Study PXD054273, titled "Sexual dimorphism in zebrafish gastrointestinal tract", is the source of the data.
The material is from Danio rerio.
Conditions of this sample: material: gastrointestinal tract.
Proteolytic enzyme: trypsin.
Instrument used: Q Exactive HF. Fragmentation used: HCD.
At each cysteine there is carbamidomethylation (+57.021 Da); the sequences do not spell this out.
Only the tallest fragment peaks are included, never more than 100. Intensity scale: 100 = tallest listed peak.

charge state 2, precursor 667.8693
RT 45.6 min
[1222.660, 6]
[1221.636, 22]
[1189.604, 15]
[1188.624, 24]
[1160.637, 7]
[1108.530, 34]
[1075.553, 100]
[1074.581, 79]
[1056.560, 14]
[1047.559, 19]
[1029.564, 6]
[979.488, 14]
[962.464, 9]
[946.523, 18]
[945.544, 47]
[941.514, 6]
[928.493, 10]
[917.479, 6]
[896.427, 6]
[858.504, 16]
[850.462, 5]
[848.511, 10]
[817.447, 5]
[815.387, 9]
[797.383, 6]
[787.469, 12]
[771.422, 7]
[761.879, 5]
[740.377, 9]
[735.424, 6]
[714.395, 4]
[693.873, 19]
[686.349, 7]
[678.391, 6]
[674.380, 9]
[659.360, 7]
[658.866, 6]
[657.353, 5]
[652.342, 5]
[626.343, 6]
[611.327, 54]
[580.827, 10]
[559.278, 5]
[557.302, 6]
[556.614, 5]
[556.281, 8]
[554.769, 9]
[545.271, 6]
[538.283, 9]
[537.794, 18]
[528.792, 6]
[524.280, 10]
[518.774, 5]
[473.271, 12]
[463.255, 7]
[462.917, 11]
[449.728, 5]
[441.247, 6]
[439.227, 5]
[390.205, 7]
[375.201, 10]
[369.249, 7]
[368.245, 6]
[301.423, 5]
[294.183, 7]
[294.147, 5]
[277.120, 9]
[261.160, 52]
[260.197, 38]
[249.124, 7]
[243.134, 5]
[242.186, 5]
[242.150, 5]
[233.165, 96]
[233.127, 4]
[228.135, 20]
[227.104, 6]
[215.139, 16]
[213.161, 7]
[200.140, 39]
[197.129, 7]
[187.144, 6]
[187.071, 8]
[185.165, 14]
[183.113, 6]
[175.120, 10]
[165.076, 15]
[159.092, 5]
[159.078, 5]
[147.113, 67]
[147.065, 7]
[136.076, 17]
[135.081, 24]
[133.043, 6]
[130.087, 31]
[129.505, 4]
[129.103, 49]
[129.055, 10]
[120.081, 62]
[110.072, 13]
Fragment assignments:
immonium F: 120.081
y1-18: 129.103
y1-17: 130.087
y1: 147.113
int SA: 159.078
int EI-28: 215.139
a2: 233.165
y2-18: 242.186
int EI: 243.134
int FE-28: 249.124
y2: 260.197
b2: 261.160
int FE: 277.120
b3: 390.205
y8^2+: 473.271
y9-18^2+: 528.792
y9^2+: 537.794
b9^2+: 538.283
y10^2+: 611.327
y5-17: 657.353
prec-18^2+: 658.866
prec-17^2+: 659.360
y5: 674.380
y6: 787.469
b7: 817.447
y7: 858.504
b8-18: 928.493
y8: 945.544
y9-18: 1056.560
y9: 1074.581
b9: 1075.553
a10: 1160.637
b10: 1188.624
y10: 1221.636
Likeliest peptide: LFESALREEIK
Confidence: 0.99
Chemical formula: C60H99N15O19; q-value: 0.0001; From protein: IQ motif-containing GTPase-activating protein 2 (iqgap2, A2CE93); Neutral mass: 1333.724 Da